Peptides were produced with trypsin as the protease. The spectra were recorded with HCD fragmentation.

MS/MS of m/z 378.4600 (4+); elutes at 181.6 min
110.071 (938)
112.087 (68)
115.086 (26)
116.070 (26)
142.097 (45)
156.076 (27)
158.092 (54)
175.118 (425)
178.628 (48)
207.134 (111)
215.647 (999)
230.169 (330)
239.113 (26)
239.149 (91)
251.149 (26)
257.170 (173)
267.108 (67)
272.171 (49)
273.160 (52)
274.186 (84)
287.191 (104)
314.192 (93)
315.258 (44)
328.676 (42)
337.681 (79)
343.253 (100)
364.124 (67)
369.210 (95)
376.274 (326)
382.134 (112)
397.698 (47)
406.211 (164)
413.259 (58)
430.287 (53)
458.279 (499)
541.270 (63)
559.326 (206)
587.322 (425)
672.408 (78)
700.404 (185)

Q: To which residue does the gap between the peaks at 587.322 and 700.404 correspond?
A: Delta = 113.082; match: leucine or isoleucine (L/I) (residue mass 113.084).

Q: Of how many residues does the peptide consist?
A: It contains 10 residues.

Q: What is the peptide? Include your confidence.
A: [TMT6plex]-LN[Deamidated]ELHEDVRR
Estimated confidence: 99%

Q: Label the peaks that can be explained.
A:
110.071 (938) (immonium H)
112.087 (68) (immonium R-NH3)
115.086 (26) (unknown)
116.070 (26) (unknown)
142.097 (45) (unknown)
156.076 (27) (unknown)
158.092 (54) (y(1)-NH3+)
175.118 (425) (y(1)+)
178.628 (48) (unknown)
207.134 (111) (y(3)-NH3++)
215.647 (999) (y(3)++)
230.169 (330) (tag ion)
239.113 (26) (internal HE-CO)
239.149 (91) (unknown)
251.149 (26) (internal LH)
257.170 (173) (unknown)
267.108 (67) (internal HE)
272.171 (49) (unknown)
273.160 (52) (y(4)++)
274.186 (84) (unknown)
287.191 (104) (unknown)
314.192 (93) (y(2)-NH3+)
315.258 (44) (a(1)+)
328.676 (42) (y(5)-H2O++)
337.681 (79) (y(5)++)
343.253 (100) (b(1)+)
364.124 (67) (internal HED-H2O)
369.210 (95) (unknown)
376.274 (326) (unknown)
382.134 (112) (internal HED)
397.698 (47) (y(6)-NH3++)
406.211 (164) (y(6)++)
413.259 (58) (y(3)-NH3+)
430.287 (53) (y(3)+)
458.279 (499) (b(2)+)
541.270 (63) (b(7)++)
559.326 (206) (a(3)+)
587.322 (425) (b(3)+)
672.408 (78) (a(4)+)
700.404 (185) (b(4)+)

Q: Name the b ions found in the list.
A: b1, b2, b3, b4 and b7.

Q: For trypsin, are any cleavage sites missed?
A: 1 found, after R9.